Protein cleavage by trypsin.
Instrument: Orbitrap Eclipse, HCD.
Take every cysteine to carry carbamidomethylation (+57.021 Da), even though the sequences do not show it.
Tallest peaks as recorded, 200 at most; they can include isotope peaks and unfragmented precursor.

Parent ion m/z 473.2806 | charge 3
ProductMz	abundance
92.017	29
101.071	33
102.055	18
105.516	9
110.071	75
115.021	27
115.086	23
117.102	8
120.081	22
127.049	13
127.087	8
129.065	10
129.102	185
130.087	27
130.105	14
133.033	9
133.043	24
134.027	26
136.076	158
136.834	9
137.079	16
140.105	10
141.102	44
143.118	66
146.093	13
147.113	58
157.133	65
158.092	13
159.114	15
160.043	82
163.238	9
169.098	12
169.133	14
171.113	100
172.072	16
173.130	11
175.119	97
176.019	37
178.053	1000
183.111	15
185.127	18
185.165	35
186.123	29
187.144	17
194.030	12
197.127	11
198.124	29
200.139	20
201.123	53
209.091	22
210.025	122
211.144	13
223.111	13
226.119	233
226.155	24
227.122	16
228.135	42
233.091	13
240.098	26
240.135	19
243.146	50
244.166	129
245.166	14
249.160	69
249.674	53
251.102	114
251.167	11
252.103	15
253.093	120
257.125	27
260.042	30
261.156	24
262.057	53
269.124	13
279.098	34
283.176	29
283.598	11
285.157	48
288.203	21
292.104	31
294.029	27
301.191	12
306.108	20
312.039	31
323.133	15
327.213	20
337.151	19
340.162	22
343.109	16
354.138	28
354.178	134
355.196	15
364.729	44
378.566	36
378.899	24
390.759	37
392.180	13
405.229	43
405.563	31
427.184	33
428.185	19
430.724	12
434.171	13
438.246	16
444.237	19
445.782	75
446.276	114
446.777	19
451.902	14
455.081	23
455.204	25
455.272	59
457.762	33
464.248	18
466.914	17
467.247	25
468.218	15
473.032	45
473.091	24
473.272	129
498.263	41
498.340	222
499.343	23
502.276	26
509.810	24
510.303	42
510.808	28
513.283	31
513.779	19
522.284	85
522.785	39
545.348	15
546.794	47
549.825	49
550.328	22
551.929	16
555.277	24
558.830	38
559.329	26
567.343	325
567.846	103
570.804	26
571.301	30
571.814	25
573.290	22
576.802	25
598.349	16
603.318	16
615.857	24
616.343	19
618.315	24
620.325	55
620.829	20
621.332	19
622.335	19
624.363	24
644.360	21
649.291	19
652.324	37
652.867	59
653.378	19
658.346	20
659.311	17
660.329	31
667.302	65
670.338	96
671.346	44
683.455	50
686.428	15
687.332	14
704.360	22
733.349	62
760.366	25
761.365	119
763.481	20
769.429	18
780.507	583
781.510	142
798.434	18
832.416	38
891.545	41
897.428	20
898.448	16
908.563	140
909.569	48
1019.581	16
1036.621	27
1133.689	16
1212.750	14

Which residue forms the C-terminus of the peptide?
It is arginine (R).

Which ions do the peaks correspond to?
mz,ion
175.119,y1
288.203,y2
498.340,y4
249.674,y4^2
683.455,y6
780.507,y7
390.759,y7^2
908.563,y8
1036.621,y9
1133.689,y10
567.343,y10^2
378.566,y10^3
624.363,y11^2
652.867,y12^2
171.113,b2
285.157,b3
158.092,y1-17
763.481,y7-17
891.545,y8-17
446.276,y8-17^2
510.303,y9-17^2
558.830,y10-17^2
615.857,y11-17^2
644.360,y12-17^2
143.118,a2
269.124,internal GNP
283.176,internal PGK
340.162,internal NPQ
354.178,internal PQQ
468.218,internal NPQQ
101.071,imm(Q)
378.899,y10^3 13C
446.777,y8-17^2 13C
499.343,y4 13C
510.808,y9-17^2 13C
559.329,y10-17^2 13C
567.846,y10^2 13C
781.510,y7 13C
909.569,y8 13C

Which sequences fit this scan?
LGNPQQPGKPLIR
Match confidence: almost certain